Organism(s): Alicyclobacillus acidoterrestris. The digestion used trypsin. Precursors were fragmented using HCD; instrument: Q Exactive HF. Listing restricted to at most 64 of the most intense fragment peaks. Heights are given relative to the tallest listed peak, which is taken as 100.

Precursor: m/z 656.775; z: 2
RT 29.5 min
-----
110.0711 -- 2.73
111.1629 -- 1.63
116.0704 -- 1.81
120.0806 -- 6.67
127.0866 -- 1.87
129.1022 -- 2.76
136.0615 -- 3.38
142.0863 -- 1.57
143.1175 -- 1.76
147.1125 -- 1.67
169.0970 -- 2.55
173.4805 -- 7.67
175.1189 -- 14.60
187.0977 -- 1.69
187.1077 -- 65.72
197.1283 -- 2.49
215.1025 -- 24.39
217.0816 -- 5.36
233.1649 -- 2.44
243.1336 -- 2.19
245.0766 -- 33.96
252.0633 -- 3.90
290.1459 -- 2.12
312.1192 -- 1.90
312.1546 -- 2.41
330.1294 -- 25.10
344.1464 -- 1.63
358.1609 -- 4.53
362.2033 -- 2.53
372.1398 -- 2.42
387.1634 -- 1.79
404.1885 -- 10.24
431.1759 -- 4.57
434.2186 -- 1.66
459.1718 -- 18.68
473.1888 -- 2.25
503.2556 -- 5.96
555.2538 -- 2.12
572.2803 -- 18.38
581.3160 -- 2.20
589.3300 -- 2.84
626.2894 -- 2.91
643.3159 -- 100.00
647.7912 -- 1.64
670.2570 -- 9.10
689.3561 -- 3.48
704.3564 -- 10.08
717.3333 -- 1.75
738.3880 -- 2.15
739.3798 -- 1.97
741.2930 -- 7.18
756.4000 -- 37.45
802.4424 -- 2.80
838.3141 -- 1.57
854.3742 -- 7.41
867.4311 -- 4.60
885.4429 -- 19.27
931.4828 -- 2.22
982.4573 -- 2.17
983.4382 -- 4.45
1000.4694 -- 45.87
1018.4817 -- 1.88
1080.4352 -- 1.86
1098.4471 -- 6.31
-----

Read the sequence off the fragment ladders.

The neutral mass of the precursor (m/z 656.775, 2+) is 1311.535 Da.

y series, read from the C-terminus, beginning at water plus a proton (19.018):
y1 175.1189: +156.1011 = R
y2 290.1459: +115.0270 = D
y3 404.1885: +114.0426 = N
y4 503.2556: +99.0671 = V
y5 670.2570: +167.0014 = S(+79.97)
y6 741.2930: +71.0360 = A
y7 854.3742: +113.0812 = L/I
y9 1098.4471: +244.0729 = possibly D + E, or M(+15.99) + P (order not shown)
The whole peptide (MH+) lies 214.10 above the last y ion, matching possibly D + V (order not shown)

b series, reading in from the N-terminus, initial value a proton (1.007):
b2 215.1025: +214.0952 = possibly D + V (order not shown)
b3 330.1294: +115.0269 = D
b4 459.1718: +129.0424 = E

Partial sequence: {214.0952}DELAS[Phospho]VNDR. Read L as L or I.

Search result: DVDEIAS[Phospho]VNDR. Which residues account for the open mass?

DV weighs 214.095, for the gap of 214.0952.
Whole peptide: calculated 1311.534 Da, measured 1311.535.

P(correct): 0.99
Assigned peaks:
  643.32 y6-H3PO4+
  187.11 a2+
  1000.47 y9-H3PO4+
  756.40 y7-H3PO4+
  245.08 internal-DE
  330.13 b3+
  215.10 b2+
  885.44 y8-H3PO4+
  459.17 b4+
  572.28 y5-H3PO4+
  175.12 y1+
  404.19 y3+
  670.26 y5+
  854.37 y7+
  741.29 y6+
  1098.45 y9+
  503.26 y4+
  217.08 internal-DE-CO
  431.18 a4+
  358.16 internal-DEI
  243.13 internal-EI
  290.15 y2+
  312.12 b3-H2O+
  1080.44 y9-H2O+
  387.16 y3-NH3+
  344.15 internal-VDE